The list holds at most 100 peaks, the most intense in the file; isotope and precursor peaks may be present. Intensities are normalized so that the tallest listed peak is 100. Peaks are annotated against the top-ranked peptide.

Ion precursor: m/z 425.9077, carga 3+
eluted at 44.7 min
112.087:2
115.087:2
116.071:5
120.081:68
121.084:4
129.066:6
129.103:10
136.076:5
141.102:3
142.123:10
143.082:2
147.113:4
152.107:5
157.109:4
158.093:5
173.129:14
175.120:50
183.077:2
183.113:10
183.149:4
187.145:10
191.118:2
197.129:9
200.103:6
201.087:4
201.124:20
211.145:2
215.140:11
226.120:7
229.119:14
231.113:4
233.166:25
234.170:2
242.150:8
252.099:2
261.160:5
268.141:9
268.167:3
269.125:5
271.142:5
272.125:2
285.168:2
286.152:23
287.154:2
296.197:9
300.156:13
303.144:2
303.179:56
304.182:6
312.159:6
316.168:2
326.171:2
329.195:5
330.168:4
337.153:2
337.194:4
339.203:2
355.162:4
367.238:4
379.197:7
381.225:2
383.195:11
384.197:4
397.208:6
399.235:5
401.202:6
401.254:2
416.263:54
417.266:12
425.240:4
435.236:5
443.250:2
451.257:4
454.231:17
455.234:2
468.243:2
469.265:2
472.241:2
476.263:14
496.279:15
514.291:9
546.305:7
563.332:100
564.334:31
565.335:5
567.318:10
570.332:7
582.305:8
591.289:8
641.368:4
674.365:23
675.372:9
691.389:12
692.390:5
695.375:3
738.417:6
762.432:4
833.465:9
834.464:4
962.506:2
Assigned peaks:
y1 +R 175.12
y2 +Q 303.18
y3 +I 416.26
y4 +F 563.33
y5 +Q 691.39
y6 +A 762.43
y7 +A 833.47
y8 +E 962.51
b2 +LT 215.14
b4 +VE 443.25
b5 +A 514.29
y1-H2O 157.11
y1-NH3 158.09
y2-H2O 285.17
y2-NH3 286.15
y3-NH3 399.24
y4-NH3 546.31
y5-NH3 674.37
b2-H2O 197.13
b3-H2O 296.20
b5-H2O 496.28
b6-H2O 567.32
b7-H2O 695.38
a2 187.15
int AA-CO 115.09
int AA 143.08
int TV-CO 173.13
int EA-H2O 183.08
int TV-H2O 183.11
int AQ 200.10
int EA 201.09
int TV 201.12
int VE 229.12
int FI-CO 233.17
int IQ 242.15
int FI 261.16
int AAQ 271.14
int EAA 272.13
int VEA 300.16
int TVE-H2O 312.16
int TVE 330.17
int TVEA 401.20
imm. R-NH3 112.09
imm. F 120.08
imm. F iso1 121.08
int FI-CO iso1 234.17
y2-NH3 iso1 287.15
y2 iso1 304.18
y3 iso1 417.27
y4 iso1 564.33
y4 iso2 565.34
y5-NH3 iso1 675.37
y5 iso1 692.39
y7 iso1 834.46
Candidate: LTVEAAQFIQR (prob. 99%)
Mods: none
Formula: C57H94N16O17
Calculated mass: 1274.6983 Da
Error: +2.3 ppm
Intensity explained: 76%
Bond coverage: 9 of 10
Protein match: Steryl-sulfatase (STS, P08842)
Protein's organism: Homo sapiens
Observed mass: 1274.701 Da
Order taken from the database: L1-T2

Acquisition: Species of origin: Homo sapiens. Digestion protease: trypsin. Ions fragmented via HCD.